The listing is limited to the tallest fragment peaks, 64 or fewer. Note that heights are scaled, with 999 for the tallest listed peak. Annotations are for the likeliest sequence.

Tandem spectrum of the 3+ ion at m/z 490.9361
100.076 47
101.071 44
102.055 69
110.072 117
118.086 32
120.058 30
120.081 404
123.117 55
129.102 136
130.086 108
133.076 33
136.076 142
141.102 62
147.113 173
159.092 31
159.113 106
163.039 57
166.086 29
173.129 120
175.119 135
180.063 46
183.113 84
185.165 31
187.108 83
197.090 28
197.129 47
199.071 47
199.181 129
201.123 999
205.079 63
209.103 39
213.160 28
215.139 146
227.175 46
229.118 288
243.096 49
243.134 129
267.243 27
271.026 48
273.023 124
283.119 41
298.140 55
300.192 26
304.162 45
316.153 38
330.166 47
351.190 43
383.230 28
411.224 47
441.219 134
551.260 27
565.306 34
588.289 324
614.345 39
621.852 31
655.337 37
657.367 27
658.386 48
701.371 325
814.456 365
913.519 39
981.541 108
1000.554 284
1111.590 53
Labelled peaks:
- 102.055: imm(E)
- 110.072: imm(H)
- 120.081: imm(F)
- 159.113: SV-CO internal
- 175.119: y_1
- 185.165: VL-CO internal
- 187.108: SV internal
- 199.181: LL-CO internal
- 201.123: a_2
- 213.160: VL internal
- 215.139: LE-CO internal
- 227.175: LL internal
- 229.118: b_2
- 243.134: LE internal
- 298.140: ESV-H2O internal
- 300.192: SVL internal
- 304.162: y_2
- 316.153: ESV internal
- 330.166: LES internal
- 351.190: y_5 2+
- 441.219: y_3
- 565.306: y_9 2+
- 588.289: y_4
- 621.852: y_10 2+
- 701.371: y_5
- 814.456: y_6
- 913.519: y_7
- 1000.554: y_8
- 1111.590: y_9-H2O
Suggested sequence: DLLESVLLFHER (prob. 99%)
Modifications: none
Monoisotopic mass: 1469.7878 Da
Share of listed intensity explained: 68%
Backbone bonds with an ion: 10 of 11
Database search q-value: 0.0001
From protein: Lysine-specific demethylase 5A isoform X1 (kdm5a, A0AC58JF94)
Position in protein: 830-841
Protein's organism: Danio rerio
Measured neutral mass: 1469.786 Da
Residues whose order the peaks leave open: D1-L2

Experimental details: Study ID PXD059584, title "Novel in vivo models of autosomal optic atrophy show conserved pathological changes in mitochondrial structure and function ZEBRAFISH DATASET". Sample species: Danio rerio. Proteins were subjected to digestion with trypsin. The spectra were recorded on Q Exactive. The peak lists were processed by MaxQuant, which moves fragments of known charge to their 1+ m/z.